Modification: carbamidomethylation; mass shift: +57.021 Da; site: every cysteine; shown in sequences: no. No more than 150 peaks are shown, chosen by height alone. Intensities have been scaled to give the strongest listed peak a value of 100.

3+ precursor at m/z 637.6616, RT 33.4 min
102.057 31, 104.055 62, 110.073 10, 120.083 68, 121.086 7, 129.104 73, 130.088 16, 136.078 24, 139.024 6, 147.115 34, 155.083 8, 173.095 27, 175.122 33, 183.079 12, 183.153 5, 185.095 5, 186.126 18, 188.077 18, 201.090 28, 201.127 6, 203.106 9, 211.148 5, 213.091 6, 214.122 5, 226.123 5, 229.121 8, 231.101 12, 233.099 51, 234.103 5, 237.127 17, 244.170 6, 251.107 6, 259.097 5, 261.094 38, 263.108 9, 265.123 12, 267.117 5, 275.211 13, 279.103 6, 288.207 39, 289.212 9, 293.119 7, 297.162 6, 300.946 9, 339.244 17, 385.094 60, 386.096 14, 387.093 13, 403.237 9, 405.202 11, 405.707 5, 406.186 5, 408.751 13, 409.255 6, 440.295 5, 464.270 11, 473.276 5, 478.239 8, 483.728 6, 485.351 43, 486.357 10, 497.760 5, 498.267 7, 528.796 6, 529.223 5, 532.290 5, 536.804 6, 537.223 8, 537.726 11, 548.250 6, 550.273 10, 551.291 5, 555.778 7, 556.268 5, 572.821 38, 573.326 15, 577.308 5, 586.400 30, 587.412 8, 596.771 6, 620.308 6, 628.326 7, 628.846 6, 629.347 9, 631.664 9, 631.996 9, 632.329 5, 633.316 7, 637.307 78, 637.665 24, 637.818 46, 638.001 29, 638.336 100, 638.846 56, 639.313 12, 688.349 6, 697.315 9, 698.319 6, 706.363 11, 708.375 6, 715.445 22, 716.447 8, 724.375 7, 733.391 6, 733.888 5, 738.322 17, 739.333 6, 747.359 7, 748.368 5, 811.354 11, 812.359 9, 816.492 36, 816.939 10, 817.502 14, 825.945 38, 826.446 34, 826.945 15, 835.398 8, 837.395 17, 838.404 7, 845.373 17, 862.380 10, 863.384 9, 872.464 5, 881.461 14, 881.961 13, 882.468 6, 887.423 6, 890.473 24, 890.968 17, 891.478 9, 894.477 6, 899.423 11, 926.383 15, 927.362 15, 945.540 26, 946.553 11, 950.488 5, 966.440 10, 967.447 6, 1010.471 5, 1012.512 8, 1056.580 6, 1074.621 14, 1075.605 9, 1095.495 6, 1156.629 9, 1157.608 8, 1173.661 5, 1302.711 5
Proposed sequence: MEGKYEVEETETPLKK
Assignment confidence: 99%
Alternatives: none in contention
Formula: C83H135N19O30S
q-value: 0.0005
Order not fixed by the main ion series: G3-K4, Y5-E6, P13-L14
Assignments:
| m/z | ion |
|---|---|
| 147.115 | y1 |
| 275.211 | y2 |
| 485.351 | y4 |
| 586.400 | y5 |
| 715.445 | y6 |
| 816.492 | y7 |
| 408.751 | y7(2+) |
| 945.540 | y8 |
| 473.276 | y8(2+) |
| 1173.661 | y10 |
| 733.391 | y12(2+) |
| 825.945 | y14(2+) |
| 890.473 | y15(2+) |
| 261.094 | b2 |
| 738.322 | b6 |
| 837.395 | b7 |
| 966.440 | b8 |
| 483.728 | b8(2+) |
| 548.250 | b9(2+) |
| 129.104 | y1-18 |
| 130.088 | y1-17 |
| 464.270 | y8-18(2+) |
| 1056.580 | y9-18 |
| 528.796 | y9-18(2+) |
| 1156.629 | y10-17 |
| 724.375 | y12-18(2+) |
| 816.939 | y14-18(2+) |
| 881.461 | y15-18(2+) |
| 233.099 | a2 |
| 631.664 | precursor-18(3+) |
| 637.665 | precursor(3+) |
| 339.244 | int(PLK) |
| 440.295 | int(TPLK) |
| 478.239 | int(EGKY) |
| 102.057 | Imm-E |
| 104.055 | Imm-M |
| 136.078 | Imm-Y |
| 234.103 | a2 13C |
| 409.255 | y7(2+) 13C |
| 486.357 | y4 13C |
| 631.996 | precursor-18(3+) 13C |
| 632.329 | precursor-18(3+) 13C2 |
| 638.001 | precursor(3+) 13C |
| 716.447 | y6 13C |
| 733.888 | y12(2+) 13C |
| 817.502 | y7 13C |
| 826.446 | y14(2+) 13C |
| 826.945 | y14(2+) 13C2 |
| 838.404 | b7 13C |
| 881.961 | y15-18(2+) 13C |
| 882.468 | y15-18(2+) 13C2 |
| 890.968 | y15(2+) 13C |
| 967.447 | b8 13C |
Another precursor seems to contribute: EAFDNM[Oxidation]M[Oxidation]DIR (2+), giving y1 175.122, b2 201.090, y2 288.207, y3 403.237, y4 550.273, y5 697.315, y6 811.354, y7 926.383

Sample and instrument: The sample: material: bacterial cells; medium: meat simulation medium; time: exponential growth phase. The peptides come from proteins digested with trypsin. The instrument in this experiment was Q Exactive HF-X; ions were fragmented by HCD.